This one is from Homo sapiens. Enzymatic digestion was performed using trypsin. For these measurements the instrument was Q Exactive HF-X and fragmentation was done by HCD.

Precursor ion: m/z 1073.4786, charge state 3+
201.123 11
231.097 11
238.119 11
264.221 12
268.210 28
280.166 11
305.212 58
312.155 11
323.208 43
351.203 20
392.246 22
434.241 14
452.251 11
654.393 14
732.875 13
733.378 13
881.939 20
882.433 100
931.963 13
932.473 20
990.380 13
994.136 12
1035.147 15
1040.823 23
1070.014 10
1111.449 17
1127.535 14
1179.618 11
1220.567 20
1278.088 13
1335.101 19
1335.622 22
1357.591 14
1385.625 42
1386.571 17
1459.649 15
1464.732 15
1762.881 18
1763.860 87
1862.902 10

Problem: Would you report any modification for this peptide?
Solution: Yes, as follows: phosphorylation on S2, a SILAC label on K20 and a SILAC label on K29.

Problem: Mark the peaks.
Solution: b3-H3PO4 = 238.119, y3 = 305.212, b4-H3PO4 = 351.203, y4 = 392.246, b5-H3PO4 = 452.251, y13++ = 732.875, y13++ 13C = 733.378, y16++ = 882.433, y17++ = 931.963, y8 = 932.473, y27+++ = 994.136, parent-H3PO4+++ = 1040.823, y19++ = 1070.014, b11-H3PO4 = 1111.449, y20++ = 1127.535, y10 = 1179.618, y22++ = 1220.567, y23++ = 1278.088, y24++ = 1335.101, b13-H3PO4 = 1357.591, y25++ = 1385.625, y13 = 1464.732, y16 = 1763.860, y17 = 1862.902

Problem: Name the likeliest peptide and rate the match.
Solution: AS(ph)PITNDGEDEFVPSDGLDK(+4)DEYTFSPGK(+4)
How sure: firm, 99%